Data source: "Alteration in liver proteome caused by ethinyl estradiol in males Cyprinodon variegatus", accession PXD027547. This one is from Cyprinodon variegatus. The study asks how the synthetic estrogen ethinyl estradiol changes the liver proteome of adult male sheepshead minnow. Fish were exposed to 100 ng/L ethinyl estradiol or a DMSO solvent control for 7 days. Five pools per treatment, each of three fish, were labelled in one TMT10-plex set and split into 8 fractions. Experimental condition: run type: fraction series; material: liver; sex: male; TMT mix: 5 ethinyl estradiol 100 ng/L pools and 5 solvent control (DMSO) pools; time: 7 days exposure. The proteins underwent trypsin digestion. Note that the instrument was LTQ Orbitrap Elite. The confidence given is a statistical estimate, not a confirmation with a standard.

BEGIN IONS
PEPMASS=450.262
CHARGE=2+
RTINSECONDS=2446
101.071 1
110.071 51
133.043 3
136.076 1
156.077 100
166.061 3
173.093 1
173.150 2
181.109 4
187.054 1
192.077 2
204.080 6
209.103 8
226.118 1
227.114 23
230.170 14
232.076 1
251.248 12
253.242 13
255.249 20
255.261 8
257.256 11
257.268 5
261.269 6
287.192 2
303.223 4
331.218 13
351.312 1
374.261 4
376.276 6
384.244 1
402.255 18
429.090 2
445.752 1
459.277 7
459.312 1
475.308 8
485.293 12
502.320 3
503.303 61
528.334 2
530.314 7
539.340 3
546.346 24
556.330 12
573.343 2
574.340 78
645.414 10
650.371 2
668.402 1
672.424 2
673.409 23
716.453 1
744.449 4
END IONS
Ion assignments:
* 156.077 = y1 +H
* 227.114 = y2 +A
* 331.218 = b1 +(+229.16)-T
* 402.255 = b2 +A
* 503.303 = b3 +T
* 574.340 = b4 +A
* 673.409 = b5 +V
* 744.449 = b6 +A
* 209.103 = y2-H2O
* 384.244 = b2-H2O
* 485.293 = b3-H2O
* 556.330 = b4-H2O
* 303.223 = a1
* 374.261 = a2
* 475.308 = a3
* 546.346 = a4
* 645.414 = a5
* 716.453 = a6
* 173.093 = internal AT
* 110.071 = H immonium
* 230.170 = tag ion
Proposed peptide: (+229.16)-TATAVAH
Estimated probability: 98%
PTMs: a TMT 6/10/11-plex tag on the N-terminus
Molecular formula: C36[13C]4H67N10[15N]O12
Calculated mass: 898.5075 Da
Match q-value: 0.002
Protein: Small ribosomal subunit protein uS9 (A0A3Q2EBC2)
Location: 18-24
Species: Cyprinodon variegatus
Observed mass: 898.509 Da
Termini: one end was not made by the enzyme